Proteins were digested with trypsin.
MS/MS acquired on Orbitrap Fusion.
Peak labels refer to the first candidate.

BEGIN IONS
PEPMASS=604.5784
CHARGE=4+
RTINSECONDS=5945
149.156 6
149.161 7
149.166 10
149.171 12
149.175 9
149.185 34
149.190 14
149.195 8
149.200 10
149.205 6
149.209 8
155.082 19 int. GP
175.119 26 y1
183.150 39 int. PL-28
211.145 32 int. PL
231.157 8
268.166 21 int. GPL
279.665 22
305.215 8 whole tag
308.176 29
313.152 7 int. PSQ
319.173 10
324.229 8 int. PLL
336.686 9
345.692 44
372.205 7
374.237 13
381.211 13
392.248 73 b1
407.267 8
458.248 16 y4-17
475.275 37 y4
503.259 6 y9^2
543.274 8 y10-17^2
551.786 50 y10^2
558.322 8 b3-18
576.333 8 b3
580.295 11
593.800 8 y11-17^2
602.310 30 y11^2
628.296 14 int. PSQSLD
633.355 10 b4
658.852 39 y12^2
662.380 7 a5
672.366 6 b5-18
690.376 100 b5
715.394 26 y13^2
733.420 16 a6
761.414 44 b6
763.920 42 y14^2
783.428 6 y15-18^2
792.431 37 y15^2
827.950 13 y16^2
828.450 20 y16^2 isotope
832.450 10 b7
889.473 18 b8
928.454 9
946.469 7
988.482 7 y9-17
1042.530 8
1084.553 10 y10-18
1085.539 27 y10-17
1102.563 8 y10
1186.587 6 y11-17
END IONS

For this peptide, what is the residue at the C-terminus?
It is arginine (R).

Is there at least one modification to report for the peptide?
Yes. Reportable: a TMTpro tag on the N-terminus.

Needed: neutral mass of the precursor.
2414.284 Da, obtained as 4 × (m/z − 1.00728).

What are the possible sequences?
[TMTpro]-SPSGGAAGPLLTPSQSLDGSRR - confident, 99%

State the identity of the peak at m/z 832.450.
You are looking at b7 at m/z 832.450, which corresponds to the first 7 residues (SPSGGAA), charge 1+.

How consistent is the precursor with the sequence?
Referenced to the computed m/z of 604.5782, the error is +0.3 ppm.

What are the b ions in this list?
b1, b3, b4, b5, b6, b7 and b8.